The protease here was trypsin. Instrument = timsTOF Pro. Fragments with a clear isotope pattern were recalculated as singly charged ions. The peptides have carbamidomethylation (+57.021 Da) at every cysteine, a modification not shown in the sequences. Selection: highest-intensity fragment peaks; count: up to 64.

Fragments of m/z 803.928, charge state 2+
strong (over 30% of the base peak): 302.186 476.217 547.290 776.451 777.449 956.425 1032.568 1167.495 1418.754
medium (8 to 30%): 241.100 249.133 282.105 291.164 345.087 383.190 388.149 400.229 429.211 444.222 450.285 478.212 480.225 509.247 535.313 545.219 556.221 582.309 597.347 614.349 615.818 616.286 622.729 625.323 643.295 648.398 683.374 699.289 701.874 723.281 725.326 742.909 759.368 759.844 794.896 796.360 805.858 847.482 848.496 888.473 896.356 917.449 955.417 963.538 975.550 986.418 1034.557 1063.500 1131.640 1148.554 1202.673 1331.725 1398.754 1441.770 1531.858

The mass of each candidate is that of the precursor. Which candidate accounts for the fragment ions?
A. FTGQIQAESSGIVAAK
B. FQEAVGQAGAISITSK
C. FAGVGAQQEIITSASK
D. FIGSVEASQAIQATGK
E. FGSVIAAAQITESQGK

B - FQEAVGQAGAISITSK. The b and y ion matches total 1 for A, 10 for B, 2 for C, 0 for D and 1 for E.

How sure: firm, 99%
Annotation: 1032.57 y11; 476.22 b4; 777.45 y8 M+1; 776.45 y8; 1202.67 y13; 388.15 b3-NH3; 1131.64 y12; 1441.77 y15-H2O; 975.55 y10; 648.40 y6; 847.48 y9; 535.31 y5; 1331.73 y14